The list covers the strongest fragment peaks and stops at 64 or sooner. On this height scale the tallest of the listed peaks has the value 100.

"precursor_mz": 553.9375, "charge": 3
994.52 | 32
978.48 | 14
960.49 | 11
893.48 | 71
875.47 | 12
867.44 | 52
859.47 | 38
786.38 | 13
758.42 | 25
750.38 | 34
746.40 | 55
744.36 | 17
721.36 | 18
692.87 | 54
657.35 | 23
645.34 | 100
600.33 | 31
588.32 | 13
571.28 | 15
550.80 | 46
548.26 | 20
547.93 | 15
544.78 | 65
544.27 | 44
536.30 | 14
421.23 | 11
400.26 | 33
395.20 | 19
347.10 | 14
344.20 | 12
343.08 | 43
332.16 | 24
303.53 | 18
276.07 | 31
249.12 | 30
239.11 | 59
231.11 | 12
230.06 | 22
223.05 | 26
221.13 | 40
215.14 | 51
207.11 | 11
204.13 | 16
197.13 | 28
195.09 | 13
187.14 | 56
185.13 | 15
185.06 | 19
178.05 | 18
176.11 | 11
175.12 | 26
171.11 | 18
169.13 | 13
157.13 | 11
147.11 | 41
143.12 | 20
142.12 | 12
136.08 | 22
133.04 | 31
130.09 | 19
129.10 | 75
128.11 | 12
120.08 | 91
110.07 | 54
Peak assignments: 147.11 [y1], 744.36 [y6], 550.80 [y9^2+], 600.33 [y10^2+], 657.35 [y11^2+], 692.87 [y12^2+], 750.38 [y13^2+], 276.07 [b2], 347.10 [b3], 129.10 [y1-H2O], 130.09 [y1-NH3], 133.04 [a1], 547.93 [precursor-H2O^3+], 548.26 [precursor-NH3^3+]
Proposed sequence: C(+57.02)DANVSIRPWGQEK [confident, 99%]
PTMs: carbamidomethylation on C1 | Elemental formula: C70H110N22O23S | Precursor mass error: +4.3 ppm | Intensity explained: 24% | From protein: Aspartyl/glutamyl-tRNA(Asn/Gln) amidotransferase subunit B (gatB, A0ABT6TKZ9) | Location: 197-210 | Order not fixed by the main ion series: S6-R8, P9-E13

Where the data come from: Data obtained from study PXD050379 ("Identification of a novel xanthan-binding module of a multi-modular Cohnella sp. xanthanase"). Taxonomy: Cohnella sp. Recorded for this sample: strain: 56 VKM B-36720; genome: JAZDQE000000000; material: culture supernatant (secretome); extract: in-gel tryptic digest. The digest was prepared with trypsin. Instrument used: Q Exactive HF. Fragmentation used: HCD.